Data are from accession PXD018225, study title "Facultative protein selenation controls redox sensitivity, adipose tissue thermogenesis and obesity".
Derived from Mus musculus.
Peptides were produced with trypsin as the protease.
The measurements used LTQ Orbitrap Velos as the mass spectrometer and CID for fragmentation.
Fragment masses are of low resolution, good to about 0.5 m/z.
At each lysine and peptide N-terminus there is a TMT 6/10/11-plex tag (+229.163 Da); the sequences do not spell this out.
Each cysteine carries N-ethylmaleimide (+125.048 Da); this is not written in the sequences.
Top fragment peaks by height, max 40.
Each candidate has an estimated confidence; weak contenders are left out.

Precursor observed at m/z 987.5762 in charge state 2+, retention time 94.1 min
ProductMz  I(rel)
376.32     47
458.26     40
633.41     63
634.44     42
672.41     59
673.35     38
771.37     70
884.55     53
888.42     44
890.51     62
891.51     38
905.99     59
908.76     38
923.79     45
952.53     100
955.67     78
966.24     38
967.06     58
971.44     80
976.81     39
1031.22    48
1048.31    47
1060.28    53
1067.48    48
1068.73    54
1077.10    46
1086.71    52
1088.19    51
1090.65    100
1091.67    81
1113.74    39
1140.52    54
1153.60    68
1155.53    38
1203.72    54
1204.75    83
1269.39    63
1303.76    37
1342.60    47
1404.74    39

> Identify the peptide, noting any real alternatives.
1) CLTVLSLQESGLK, high

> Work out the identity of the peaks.
376.32: y(1)
458.26: b(1)
633.41: y(4)
672.41: b(3)
771.37: b(4)
884.55: b(5)
890.51: y(6)
891.51: y(6) 13C
1090.65: y(8)
1091.67: y(8) 13C
1203.72: y(9)

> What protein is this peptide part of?
Filamin-B (Flnb, Q80X90), residues 2289 to 2301.

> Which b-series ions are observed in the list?
b1, b3, b4 and b5.

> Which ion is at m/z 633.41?
The peak at m/z 633.41 comes from y(4), that is, the last 4 residues (SGLK), charge 1+.